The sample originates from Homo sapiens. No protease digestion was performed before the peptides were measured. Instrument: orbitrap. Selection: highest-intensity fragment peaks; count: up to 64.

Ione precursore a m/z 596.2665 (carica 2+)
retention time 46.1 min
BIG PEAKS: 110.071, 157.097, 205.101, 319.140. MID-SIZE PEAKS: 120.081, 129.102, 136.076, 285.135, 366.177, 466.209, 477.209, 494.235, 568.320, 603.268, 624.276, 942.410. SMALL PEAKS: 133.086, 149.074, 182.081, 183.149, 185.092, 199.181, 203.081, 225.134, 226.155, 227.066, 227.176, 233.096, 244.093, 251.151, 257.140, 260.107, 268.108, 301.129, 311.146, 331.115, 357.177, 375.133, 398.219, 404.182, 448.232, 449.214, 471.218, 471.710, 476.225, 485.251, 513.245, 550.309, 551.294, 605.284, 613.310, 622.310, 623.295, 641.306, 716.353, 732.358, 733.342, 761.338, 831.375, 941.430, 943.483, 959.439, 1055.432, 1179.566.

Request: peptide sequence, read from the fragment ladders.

From precursor m/z 596.2665 and charge 2+, the neutral mass comes to 1190.518 Da.

The y ladder begins at 19.018 (water plus a proton) and is read from the C-terminus:
y1 182.081: +163.063 = Y
y2 319.140: +137.059 = H
y3 466.209: +147.069 = F
y4 603.268: +137.059 = H
y5 716.353: +113.085 = L/I
y6 831.375: +115.022 = D
y7 959.439: +128.064 = Q
Beyond the last y ion, up to the whole peptide (MH+): 232.09 = possibly M + T (order not shown)

Result: {232.09}QDLHFHY, incomplete where a mass is shown. Any L could be I.

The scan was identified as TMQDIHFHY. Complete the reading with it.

232.09 = TM (calculated 232.088)
Calculated mass 1190.518 Da; observed 1190.518 Da.

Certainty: 99%
Interpreted peaks:
* 182.081 = y1
* 319.140 = y2
* 466.209 = y3
* 603.268 = y4
* 716.353 = y5
* 831.375 = y6
* 959.439 = y7
* 233.096 = b2
* 301.129 = y2-H2O
* 941.430 = y7-H2O
* 942.410 = y7-NH3
* 471.218 = y7-H2O(2+)
* 471.710 = y7-NH3(2+)
* 205.101 = a2
* 357.177 = internal QDI
* 366.177 = internal DIH
* 375.133 = internal MQD
* 398.219 = internal IHF
* 494.235 = internal QDIH
* 513.245 = internal DIHF
* 110.071 = imm(H)
* 120.081 = imm(F)
* 136.076 = imm(Y)